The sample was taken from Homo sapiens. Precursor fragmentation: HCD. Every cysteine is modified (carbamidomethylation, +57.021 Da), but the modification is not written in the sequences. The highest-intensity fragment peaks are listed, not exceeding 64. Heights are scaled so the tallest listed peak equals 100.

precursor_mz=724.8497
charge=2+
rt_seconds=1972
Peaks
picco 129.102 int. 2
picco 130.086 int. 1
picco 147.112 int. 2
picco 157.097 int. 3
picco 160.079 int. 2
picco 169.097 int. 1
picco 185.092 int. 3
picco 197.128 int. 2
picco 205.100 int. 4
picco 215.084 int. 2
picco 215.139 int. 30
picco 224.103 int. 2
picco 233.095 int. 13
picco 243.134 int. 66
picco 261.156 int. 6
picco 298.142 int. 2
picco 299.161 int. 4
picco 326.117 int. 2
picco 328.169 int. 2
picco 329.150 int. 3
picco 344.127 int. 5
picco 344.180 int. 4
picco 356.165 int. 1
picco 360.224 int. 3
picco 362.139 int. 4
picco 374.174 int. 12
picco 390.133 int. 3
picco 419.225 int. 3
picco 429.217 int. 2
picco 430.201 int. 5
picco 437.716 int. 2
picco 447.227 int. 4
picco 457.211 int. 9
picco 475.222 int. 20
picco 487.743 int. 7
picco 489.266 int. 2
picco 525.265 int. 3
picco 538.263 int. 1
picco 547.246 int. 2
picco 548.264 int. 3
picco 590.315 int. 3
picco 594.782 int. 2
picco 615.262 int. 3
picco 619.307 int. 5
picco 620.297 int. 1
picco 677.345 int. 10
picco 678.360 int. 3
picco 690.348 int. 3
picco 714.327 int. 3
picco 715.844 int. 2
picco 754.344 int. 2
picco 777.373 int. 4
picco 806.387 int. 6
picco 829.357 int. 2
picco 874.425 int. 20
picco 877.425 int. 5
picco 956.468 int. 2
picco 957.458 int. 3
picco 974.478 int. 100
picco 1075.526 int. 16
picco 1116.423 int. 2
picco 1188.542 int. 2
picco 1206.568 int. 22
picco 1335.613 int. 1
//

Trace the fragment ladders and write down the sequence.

The precursor sits at m/z 724.8497 with charge 2+, so the neutral mass is 1447.685 Da.

From a start of water plus a proton (19.018), the y ions read from the C-terminal end:
y1 147.112: +128.094 = K
y2 261.156: +114.044 = N
y3 360.224: +99.068 = V
y4 489.266: +129.042 = E
y5 590.315: +101.049 = T
y6 677.345: +87.030 = S
y7 806.387: +129.042 = E
y8 877.425: +71.038 = A
y9 974.478: +97.053 = P
y10 1075.526: +101.048 = T
y11 1206.568: +131.042 = M
y12 1335.613: +129.045 = E
MH+ exceeds the last y ion by 113.08, corresponding to L/I

b ladder as read from the N-terminus, with a proton (1.007) as the base:
b2 243.134: +242.127 = a gap that may be E + L/I, or K + N (this step gives no order)
b3 374.174: +131.040 = M
b4 475.222: +101.048 = T
b ion 1188.542: +713.320 = a gap that this step does not resolve
Delta mass, final b ion to full peptide (MH+ minus water): 242.14 = a gap that may be E + L/I, or K + N (this step gives no order)

matched_peptide = IEMTPAESTEVNK; calculated_mass = 1447.686 Da. The mass differences alone cannot distinguish L from I.

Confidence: very strong, 99%
Fragment ions:
ion	m/z
y1-H2O	129.102
y1-NH3	130.086
y1	147.112
int(PA)	169.097
int(MT-CO)	205.100
int(MT-H2O)	215.084
a2	215.139
int(MT)	233.095
b2	243.134
y2	261.156
int(PAE)	298.142
int(EMT-H2O)	344.127
b3-H2O	356.165
y3	360.224
int(EMT)	362.139
b3	374.174
a4	447.227
b4-H2O	457.211
b4	475.222
y9++	487.743
y4	489.266
y10++	538.263
y5	590.315
y11-H2O++	594.782
int(PAESTE)	615.262
y6	677.345
parent-H2O++	715.844
b7-H2O	754.344
y7	806.387
y8	877.425
y9-H2O	956.468
y9-NH3	957.458
y9	974.478
y10	1075.526
b11	1188.542
y11	1206.568
y12	1335.613